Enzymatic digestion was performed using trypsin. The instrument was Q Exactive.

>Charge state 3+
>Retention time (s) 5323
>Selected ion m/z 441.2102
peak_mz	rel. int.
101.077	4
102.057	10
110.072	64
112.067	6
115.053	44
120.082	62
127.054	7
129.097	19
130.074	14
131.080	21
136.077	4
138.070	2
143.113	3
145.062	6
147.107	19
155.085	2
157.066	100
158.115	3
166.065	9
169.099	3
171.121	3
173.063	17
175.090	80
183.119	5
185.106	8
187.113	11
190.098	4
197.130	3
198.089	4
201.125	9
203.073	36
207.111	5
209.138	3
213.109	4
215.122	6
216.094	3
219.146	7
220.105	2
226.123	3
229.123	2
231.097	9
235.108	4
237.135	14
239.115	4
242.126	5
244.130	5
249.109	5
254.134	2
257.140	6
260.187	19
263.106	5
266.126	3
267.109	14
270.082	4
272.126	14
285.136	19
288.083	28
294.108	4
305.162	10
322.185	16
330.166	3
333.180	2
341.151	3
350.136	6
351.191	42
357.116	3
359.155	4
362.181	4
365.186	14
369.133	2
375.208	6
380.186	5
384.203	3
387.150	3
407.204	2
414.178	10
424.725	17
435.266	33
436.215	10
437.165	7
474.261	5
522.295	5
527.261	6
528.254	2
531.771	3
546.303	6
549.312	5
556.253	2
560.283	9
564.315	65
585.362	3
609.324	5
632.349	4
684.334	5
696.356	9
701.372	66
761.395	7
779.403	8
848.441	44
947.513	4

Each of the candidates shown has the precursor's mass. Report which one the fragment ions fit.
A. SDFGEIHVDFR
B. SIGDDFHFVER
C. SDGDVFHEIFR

C (SDGDVFHEIFR).

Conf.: 0.99
Fragment annotation: Imm-E = 102.057; Imm-H = 110.072; Imm-F = 120.082; int. GDV = 272.126; int. DGD = 288.083; y2-NH3 = 305.162; y2 = 322.185; y5++ = 351.191; int. VFH = 384.203; int. DGDV = 387.150; int. FHE = 414.178; y6++ = 424.725; y3 = 435.266; y7++ = 474.261; int. FHEI = 527.261; y8++ = 531.771; y4-H2O = 546.303; y9++ = 560.283; y4 = 564.315; y5 = 701.372; y6 = 848.441; y7 = 947.513